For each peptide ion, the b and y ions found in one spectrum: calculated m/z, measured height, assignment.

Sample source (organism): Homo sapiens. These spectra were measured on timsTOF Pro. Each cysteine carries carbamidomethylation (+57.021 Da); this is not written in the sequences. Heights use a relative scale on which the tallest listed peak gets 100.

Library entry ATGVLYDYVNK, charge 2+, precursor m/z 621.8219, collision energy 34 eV
    mz = 1070.5516 rel = 100 label = y9
    mz = 914.4618 rel = 83 label = y7
    mz = 801.3777 rel = 8 label = y6
    mz = 720.3563 rel = 25 label = b7
    mz = 638.3144 rel = 85 label = y5
    mz = 523.2875 rel = 75 label = y4
    mz = 442.2660 rel = 91 label = b5
    mz = 329.1819 rel = 81 label = b4
    mz = 261.1557 rel = 93 label = y2

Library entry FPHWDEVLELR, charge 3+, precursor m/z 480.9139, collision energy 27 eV
    mz = 1196.6058 rel = 36 label = y9
    mz = 1059.5470 rel = 29 label = y8
    mz = 911.4046 rel = 50 label = b7
    mz = 873.4677 rel = 49 label = y7
    mz = 812.3362 rel = 85 label = b6
    mz = 683.2936 rel = 56 label = b5
    mz = 647.3329 rel = 98 label = y10 2+
    mz = 629.3981 rel = 51 label = y5
    mz = 598.8066 rel = 100 label = y9 2+
    mz = 530.3297 rel = 56 label = y4
    mz = 530.2771 rel = 41 label = y8 2+
    mz = 417.2456 rel = 95 label = y3
    mz = 288.2030 rel = 86 label = y2

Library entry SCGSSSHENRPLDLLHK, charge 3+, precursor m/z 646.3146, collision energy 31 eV
    mz = 845.4370 rel = 62 label = y15 2+
    mz = 832.2890 rel = 28 label = b8
    mz = 827.3861 rel = 69 label = b15 2+
    mz = 816.9263 rel = 30 label = y14 2+
    mz = 773.4102 rel = 41 label = y13 2+
    mz = 714.3021 rel = 44 label = b13 2+
    mz = 510.3398 rel = 34 label = y4
    mz = 392.1234 rel = 44 label = b4
    mz = 305.0914 rel = 40 label = b3
    mz = 248.0699 rel = 100 label = b2